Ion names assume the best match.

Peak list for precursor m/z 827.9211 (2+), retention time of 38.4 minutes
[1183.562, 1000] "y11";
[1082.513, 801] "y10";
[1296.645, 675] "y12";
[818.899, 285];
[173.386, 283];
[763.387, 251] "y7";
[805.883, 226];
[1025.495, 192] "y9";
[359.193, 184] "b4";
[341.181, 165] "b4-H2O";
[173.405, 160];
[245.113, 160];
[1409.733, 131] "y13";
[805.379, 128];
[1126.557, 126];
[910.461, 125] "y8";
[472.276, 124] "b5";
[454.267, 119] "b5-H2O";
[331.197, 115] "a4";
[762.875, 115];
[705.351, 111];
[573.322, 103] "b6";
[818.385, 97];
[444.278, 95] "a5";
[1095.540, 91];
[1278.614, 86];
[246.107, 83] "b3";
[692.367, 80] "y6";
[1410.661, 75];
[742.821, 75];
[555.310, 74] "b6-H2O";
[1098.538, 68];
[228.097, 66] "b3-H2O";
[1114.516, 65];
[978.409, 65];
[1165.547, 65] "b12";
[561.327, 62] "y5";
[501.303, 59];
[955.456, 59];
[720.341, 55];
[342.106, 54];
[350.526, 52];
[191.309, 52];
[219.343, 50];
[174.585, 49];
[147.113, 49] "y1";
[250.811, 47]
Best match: TGSILTGN(+0.98)FAMATQ(+0.98)IK [99%]
Mods: deamidation on N8 and deamidation on Q14
Elemental formula: C72H119N17O25S
Theoretical neutral mass: 1653.8284 Da
Precursor mass error: -0.4 ppm
Matched intensity: 63%
Bonds covered: 11 of 15
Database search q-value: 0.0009
Organism: Ferrimicrobium acidiphilum
Order taken from the database: T1-S3, T13-I15

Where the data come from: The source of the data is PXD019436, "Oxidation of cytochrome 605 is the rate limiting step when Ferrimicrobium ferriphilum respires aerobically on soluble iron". Taxon: Ferrimicrobium acidiphilum DSM 19497. Digestion protease: trypsin. The instrument was Orbitrap Fusion, and the fragmentation method was HCD.